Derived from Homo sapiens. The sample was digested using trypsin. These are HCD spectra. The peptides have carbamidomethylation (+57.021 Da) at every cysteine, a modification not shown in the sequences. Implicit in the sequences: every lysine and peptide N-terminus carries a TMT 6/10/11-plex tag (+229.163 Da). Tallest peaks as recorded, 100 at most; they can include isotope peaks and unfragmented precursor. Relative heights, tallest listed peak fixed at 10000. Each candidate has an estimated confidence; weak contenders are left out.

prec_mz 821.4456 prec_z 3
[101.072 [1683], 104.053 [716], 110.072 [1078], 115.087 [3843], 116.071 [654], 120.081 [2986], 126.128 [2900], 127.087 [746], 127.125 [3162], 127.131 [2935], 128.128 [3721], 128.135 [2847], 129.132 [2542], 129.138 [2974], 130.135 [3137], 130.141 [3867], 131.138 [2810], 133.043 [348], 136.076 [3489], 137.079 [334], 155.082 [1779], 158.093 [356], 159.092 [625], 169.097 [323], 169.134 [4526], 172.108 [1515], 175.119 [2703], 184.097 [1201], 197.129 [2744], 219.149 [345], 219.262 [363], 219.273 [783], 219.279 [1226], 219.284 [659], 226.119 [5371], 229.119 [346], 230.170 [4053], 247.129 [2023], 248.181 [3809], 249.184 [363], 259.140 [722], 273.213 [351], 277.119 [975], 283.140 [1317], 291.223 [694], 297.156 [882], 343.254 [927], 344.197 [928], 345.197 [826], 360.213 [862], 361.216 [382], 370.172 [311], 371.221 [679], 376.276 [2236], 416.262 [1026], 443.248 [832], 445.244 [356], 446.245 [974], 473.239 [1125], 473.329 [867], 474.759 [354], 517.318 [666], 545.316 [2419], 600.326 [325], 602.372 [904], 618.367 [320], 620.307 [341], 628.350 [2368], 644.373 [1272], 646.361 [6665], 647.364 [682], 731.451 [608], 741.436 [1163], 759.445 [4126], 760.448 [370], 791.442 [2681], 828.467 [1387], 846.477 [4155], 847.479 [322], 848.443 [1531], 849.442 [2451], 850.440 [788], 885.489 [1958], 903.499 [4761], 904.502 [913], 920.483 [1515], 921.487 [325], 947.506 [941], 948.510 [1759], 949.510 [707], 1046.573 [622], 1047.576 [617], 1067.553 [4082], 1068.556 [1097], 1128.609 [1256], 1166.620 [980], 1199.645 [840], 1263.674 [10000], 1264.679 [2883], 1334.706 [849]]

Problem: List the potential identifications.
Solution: DTVTISGPQAPVFEFVEQLR
Probability correct: 99%

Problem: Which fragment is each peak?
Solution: immonium Q (101.072), immonium F (120.081), tag reporter (126.128), internal GP-CO (127.087), tag reporter (127.125), tag reporter (127.131), tag reporter (128.128), tag reporter (128.135), tag reporter (129.132), tag reporter (129.138), tag reporter (130.135), tag reporter (130.141), tag reporter (131.138), internal GP (155.082), y1-NH3 (158.093), internal AP (169.097), internal PV-CO (169.134), y1 (175.119), internal PV (197.129), internal PQ (226.119), internal VE (229.119), tag ion (230.170), internal FE (277.119), internal GPQ (283.140), internal PQA (297.156), internal PVF (344.197), internal SGPQ (370.172), y3 (416.262), b2 (446.245), internal PVFE (473.239), a3 (517.318), b3 (545.316), a4 (618.367), internal PVFEF (620.307), b4-H2O (628.350), y5 (644.373), b4 (646.361), b4 isotope (647.364), a5 (731.451), b5-H2O (741.436), b5 (759.445), b5 isotope (760.448), y6 (791.442), b6-H2O (828.467), b6 (846.477), b6 isotope (847.479), b7-H2O (885.489), b7 (903.499), b7 isotope (904.502), y7 (920.483), y7 isotope (921.487), y8 (1067.553), y8 isotope (1068.556), b9 (1128.609), y9 (1166.620), b10 (1199.645), y10 (1263.674), y10 isotope (1264.679), y11 (1334.706)